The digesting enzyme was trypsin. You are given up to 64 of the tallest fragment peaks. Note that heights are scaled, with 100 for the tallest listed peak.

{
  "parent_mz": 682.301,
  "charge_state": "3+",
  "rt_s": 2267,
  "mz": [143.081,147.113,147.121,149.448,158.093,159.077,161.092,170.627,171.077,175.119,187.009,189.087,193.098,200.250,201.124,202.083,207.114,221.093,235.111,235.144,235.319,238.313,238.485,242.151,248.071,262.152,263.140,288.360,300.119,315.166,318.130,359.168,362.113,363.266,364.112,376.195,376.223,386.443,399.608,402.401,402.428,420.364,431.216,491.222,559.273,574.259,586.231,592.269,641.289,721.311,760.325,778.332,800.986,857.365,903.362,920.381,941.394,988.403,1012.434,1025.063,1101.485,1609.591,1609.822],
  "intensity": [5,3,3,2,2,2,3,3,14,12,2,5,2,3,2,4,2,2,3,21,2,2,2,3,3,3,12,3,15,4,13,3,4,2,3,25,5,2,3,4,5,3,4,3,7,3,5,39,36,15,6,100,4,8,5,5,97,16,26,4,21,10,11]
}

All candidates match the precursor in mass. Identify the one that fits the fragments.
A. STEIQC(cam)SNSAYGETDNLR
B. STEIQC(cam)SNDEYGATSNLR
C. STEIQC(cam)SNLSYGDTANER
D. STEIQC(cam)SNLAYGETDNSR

Option D: STEIQC(cam)SNLAYGETDNSR.

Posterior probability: 0.99
Assignments:
y1 +R: 175.119
y2 +S: 262.152
y3 +N: 376.195
y4 +D: 491.222
y5 +T: 592.269
y6 +E: 721.311
y7 +G: 778.332
y8 +Y: 941.394
y9 +A: 1012.434
b2 +ST: 189.087
b3 +E: 318.130
b4 +I: 431.216
b5 +Q: 559.273
b8 +C(cam)SN: 920.381
y1-NH3: 158.093
y3-NH3: 359.168
y5-H2O: 574.259
y7-H2O: 760.325
b2-H2O: 171.077
b3-H2O: 300.119
a2: 161.092
internal-YG-CO: 193.098
internal-SN: 202.083
internal-YG: 221.093
internal-IQ: 242.151
internal-C(cam)S: 248.071
internal-SNL: 315.166
internal-C(cam)SN: 362.113